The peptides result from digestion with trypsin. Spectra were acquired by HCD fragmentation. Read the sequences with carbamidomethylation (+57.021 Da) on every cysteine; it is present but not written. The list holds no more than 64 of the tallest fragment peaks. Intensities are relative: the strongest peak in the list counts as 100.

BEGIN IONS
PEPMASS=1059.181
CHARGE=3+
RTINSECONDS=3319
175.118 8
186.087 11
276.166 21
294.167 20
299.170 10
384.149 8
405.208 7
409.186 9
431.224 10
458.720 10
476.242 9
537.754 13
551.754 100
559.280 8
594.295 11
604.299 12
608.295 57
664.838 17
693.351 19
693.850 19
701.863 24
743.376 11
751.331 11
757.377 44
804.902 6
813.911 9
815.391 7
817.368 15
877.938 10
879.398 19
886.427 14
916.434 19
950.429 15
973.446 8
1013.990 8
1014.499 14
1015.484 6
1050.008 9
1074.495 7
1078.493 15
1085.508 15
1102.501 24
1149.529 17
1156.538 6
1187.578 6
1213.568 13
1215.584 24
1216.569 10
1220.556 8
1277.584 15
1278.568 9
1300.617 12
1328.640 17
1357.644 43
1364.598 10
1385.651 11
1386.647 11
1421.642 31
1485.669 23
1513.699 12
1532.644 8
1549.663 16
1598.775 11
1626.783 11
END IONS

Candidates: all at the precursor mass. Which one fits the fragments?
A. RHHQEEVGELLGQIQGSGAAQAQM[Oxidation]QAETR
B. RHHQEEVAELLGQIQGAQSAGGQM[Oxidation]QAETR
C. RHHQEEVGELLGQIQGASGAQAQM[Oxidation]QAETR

Candidate A. b and y ions matched to peaks: 32 for A, 14 for B and 30 for C.

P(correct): 0.99
Assigned peaks: y1 175.118; int(GQ) 186.087; y2 276.166; b2 294.167; int(LGQ) 299.170; y3 405.208; b6++ 409.186; b3 431.224; b7++ 458.720; y4 476.242; b9++ 551.754; b4 559.280; y5 604.299; b10++ 608.295; b11++ 664.838; b12++ 693.351; b12++ 13C 693.850; y6 751.331; b13++ 757.377; b14-H2O++ 804.902; b14++ 813.911; b6 817.368; b15++ 877.938; y7 879.398; b7 916.434; y8 950.429; b8 973.446; b19++ 1013.990; y9-CH4SO 1014.499; y9 1078.493; b9 1102.501; y10 1149.529; b10 1215.584; y11 1220.556; y12 1277.584; y25-NH3++ 1300.617; y14-CH4SO 1357.644; y13 1364.598; y14 1421.642; y16-CH4SO 1598.775